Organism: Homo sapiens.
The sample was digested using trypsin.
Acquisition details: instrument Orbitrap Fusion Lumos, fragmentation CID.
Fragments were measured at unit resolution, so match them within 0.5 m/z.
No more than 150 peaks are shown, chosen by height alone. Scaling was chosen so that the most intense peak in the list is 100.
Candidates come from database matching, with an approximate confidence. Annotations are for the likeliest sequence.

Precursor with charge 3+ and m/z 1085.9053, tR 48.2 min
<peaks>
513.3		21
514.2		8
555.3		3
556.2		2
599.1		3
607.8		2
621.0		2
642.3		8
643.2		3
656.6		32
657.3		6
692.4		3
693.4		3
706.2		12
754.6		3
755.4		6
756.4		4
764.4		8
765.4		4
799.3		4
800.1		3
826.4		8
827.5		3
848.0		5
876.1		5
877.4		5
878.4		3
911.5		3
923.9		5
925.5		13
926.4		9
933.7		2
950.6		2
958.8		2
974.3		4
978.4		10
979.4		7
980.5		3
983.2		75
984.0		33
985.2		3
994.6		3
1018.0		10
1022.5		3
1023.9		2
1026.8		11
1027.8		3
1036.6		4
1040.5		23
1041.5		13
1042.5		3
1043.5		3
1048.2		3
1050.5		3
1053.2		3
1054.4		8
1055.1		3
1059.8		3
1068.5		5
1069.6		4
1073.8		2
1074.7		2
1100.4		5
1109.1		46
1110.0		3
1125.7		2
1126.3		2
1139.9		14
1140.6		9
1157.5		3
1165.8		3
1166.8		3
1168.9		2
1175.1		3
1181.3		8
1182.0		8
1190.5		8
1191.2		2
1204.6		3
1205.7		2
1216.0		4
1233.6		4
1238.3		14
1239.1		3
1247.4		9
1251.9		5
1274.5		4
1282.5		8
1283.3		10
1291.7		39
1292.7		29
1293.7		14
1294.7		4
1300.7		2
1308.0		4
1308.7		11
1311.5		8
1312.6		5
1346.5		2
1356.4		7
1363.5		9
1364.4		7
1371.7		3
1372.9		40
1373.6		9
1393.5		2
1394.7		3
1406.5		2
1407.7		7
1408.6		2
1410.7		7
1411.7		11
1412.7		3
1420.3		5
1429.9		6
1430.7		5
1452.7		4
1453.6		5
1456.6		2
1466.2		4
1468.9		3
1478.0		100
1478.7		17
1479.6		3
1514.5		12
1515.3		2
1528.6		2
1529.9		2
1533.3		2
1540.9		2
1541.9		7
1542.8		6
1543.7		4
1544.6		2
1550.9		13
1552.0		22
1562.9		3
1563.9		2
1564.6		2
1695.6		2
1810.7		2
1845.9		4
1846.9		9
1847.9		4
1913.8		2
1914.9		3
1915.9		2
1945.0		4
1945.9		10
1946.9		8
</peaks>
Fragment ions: 513.3 = b3, 514.2 = b3 M+1, 642.3 = b4, 643.2 = b4 M+1, 656.6 = b10++, 693.4 = y5, 706.2 = b11++, 755.4 = b5, 764.4 = y6, 765.4 = y6 M+1, 826.4 = b6, 827.5 = b6 M+1, 877.4 = y7, 878.4 = y7 M+1, 925.5 = b7 or b15++, 978.4 = y8, 979.4 = y8 M+1, 983.2 = b16++, 1018.0 = b17-NH3++ or b17-H2O++, 1026.8 = b17++, 1040.5 = b8, 1041.5 = b8 M+1, 1139.9 = b19++, 1204.6 = y10, 1205.7 = y10 M+1, 1282.5 = b22++, 1291.7 = y11, 1292.7 = y11 M+1, 1311.5 = b10, 1312.6 = b10 M+1, 1410.7 = b11, 1562.9 = y14, 1563.9 = y14 M+1, 1845.9 = y16, 1945.0 = y17
First choice: (tmt)-PADEIAVDRDVPWGVDSLITLAFQDQR 0.99
Mods: a TMT 6/10/11-plex tag on the N-terminus; Theoretical neutral mass: 3254.6774 Da; Mass error: +5.1 ppm; Intensity explained: 36%; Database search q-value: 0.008; Species: Homo sapiens; Residues the ladder does not order: P1-D3, V7-D8, R9-D10, P12-W13, G14-D16, F23-R27